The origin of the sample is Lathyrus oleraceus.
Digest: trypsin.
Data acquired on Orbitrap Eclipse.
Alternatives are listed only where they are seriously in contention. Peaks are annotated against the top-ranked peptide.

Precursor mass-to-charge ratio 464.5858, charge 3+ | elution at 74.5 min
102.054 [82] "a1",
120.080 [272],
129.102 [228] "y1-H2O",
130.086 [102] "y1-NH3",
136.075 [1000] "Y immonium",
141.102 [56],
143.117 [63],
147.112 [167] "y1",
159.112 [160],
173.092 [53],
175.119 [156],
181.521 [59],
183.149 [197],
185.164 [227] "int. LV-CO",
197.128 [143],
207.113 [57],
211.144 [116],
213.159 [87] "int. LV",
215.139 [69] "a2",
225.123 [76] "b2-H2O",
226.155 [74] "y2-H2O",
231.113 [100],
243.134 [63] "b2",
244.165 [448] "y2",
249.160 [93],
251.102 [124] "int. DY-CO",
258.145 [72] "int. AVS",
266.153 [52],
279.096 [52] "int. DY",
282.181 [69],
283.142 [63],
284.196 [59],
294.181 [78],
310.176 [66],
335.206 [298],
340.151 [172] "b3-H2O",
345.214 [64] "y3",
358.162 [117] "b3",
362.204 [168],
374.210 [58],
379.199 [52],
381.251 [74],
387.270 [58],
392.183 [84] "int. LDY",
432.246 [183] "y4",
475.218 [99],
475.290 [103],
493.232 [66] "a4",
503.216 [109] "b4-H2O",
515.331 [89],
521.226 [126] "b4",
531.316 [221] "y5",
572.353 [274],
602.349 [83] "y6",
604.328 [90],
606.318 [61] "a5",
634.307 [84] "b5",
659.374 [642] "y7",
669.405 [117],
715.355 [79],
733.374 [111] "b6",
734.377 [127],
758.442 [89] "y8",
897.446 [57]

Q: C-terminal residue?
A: K = lysine.

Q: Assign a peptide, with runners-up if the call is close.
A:
* ELDYLVGAVSTPK 99%

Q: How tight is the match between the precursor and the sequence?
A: The error is +0.8 ppm, given a calculated m/z of 464.5854.

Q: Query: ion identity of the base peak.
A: m/z 136.075 corresponds to Y immonium, i.e. the immonium ion of tyrosine.